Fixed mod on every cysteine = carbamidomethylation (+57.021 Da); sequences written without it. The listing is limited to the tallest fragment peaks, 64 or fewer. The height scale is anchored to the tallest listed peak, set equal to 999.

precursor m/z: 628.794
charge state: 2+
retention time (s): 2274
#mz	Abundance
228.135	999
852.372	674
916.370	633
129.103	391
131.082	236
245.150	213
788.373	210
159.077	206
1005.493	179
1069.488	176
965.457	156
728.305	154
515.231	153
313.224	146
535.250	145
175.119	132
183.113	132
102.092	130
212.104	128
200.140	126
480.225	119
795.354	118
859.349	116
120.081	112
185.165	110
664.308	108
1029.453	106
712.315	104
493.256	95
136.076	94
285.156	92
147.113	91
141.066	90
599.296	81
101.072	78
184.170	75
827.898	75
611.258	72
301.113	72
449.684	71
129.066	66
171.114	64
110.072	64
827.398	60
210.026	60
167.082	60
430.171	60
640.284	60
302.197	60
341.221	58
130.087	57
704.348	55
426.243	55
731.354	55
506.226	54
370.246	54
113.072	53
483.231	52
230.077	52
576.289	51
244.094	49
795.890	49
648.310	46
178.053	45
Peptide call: AGVIGM[Oxidation]TMSM[Oxidation]AR - 70%; else AGVIGMTM[Oxidation]SM[Oxidation]AR - 25%
The site of the modification is ambiguous.
Observed mass: 1255.573 Da
Fragment annotation, taking the likeliest candidate: b3 = 228.135, y8-CH4SO = 852.372, y8 = 916.370, y9-CH4SO = 965.457, y9^2+ = 515.231, a4 = 313.224, y1 = 175.119, a3 = 200.140, y4 = 480.225, y7-CH4SO = 795.354, y7 = 859.349, y9 = 1029.453, y6 = 712.315, a2 = 101.072, y8-H2O^2+ = 449.684, b2 = 129.066, b4 = 341.221, y9-H2O^2+ = 506.226, y9-CH4SO^2+ = 483.231, y6-CH4SO = 648.310

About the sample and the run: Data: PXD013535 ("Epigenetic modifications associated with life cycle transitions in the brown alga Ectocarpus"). Taxon: Ectocarpus siliculosus. The protein sample was treated with trypsin for digestion. Fragment spectra were generated by HCD and measured on Q Exactive HF-X.